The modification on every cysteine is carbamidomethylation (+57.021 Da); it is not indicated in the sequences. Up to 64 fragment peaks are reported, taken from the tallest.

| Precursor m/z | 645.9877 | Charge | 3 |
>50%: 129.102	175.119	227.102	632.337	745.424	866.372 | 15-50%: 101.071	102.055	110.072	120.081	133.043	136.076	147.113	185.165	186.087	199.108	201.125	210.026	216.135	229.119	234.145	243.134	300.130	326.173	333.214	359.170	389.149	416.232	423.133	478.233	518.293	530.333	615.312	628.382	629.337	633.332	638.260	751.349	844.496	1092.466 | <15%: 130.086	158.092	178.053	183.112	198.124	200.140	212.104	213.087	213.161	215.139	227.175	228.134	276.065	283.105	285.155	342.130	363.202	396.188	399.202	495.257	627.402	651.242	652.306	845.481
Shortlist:
1. SKFDCLDPEVLNGQVSK - high, 99%
Elemental formula: C83H134N22O29S | Monoisotopic mass: 1934.9408 Da | Error: +0.3 ppm | Share of listed intensity explained: 57% | Cleavages seen: 13 of 16 | From protein: Dynein axonemal heavy chain 6 (DNAH6, Q9C0G6) | Organism: Homo sapiens
Annotated peaks: y1 (147.113); y2 (234.145); y3 (333.214); y5 (518.293); y6 (632.337); y7 (745.424); y8 (844.496); b2 (216.135); b3 (363.202); b4 (478.233); b5 (638.260); b6 (751.349); b7 (866.372); b9 (1092.466); y1-H2O (129.102); y1-NH3 (130.086); y6-NH3 (615.312); b2-H2O (198.124); b2-NH3 (199.108); internal LNG (285.155); internal NGQ (300.130); internal LDP (326.173); internal DPE (342.130); internal DCL (389.149); internal NGQV (399.202); internal FDC (423.133); immonium Q (101.071); immonium E (102.055); immonium F (120.081); immonium C(cam) (133.043)

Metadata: Species sampled: Homo sapiens. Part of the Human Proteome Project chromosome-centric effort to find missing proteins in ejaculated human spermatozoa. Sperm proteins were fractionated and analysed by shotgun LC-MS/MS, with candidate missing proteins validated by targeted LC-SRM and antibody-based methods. Experimental condition: material: ejaculated spermatozoa. The digest was prepared with trypsin. Dissociation method: HCD.